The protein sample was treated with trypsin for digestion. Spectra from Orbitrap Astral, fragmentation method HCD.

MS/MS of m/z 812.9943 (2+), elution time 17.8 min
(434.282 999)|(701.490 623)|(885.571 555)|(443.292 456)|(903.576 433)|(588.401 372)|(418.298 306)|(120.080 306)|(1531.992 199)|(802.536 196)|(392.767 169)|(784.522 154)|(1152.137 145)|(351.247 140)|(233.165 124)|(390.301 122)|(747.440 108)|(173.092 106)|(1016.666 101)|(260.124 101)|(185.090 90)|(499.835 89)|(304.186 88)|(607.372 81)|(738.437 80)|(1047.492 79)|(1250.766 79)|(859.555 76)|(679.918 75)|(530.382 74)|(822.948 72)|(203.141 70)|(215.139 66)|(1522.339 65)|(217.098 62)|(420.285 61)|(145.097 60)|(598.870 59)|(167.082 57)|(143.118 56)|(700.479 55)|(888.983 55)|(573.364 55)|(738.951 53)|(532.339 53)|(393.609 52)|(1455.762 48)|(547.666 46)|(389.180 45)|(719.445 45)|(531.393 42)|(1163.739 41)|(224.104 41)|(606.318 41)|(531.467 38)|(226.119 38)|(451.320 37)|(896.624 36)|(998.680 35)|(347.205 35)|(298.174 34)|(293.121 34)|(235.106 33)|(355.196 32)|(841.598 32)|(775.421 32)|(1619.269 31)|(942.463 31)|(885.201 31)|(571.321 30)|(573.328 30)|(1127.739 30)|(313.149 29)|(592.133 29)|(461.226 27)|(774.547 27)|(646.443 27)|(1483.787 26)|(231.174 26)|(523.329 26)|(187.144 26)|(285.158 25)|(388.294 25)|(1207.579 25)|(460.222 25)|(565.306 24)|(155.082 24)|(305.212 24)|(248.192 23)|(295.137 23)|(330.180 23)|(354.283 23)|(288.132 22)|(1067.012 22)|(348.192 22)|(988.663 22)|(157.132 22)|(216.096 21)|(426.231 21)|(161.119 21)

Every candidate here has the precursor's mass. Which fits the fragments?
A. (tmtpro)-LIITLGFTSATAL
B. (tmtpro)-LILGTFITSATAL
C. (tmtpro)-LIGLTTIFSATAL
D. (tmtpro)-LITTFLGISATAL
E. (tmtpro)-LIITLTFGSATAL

Best fit: C
Matched b and y ions by option: 5 for A, 7 for B, 10 for C, 5 for D and 5 for E.

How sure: 0.99
Fragment assignments: 701.490 b4; 885.571 b6-H2O; 903.576 b6; 588.401 b3; 418.298 b1; 120.080 imm F; 802.536 b5; 784.522 b5-H2O; 390.301 a1; 1016.666 b7; 260.124 internal SAT; 304.186 y3; 1250.766 b9; 203.141 y2; 1163.739 b8; 305.212 cleaved tag; 330.180 internal IFS-H2O; 348.192 internal IFS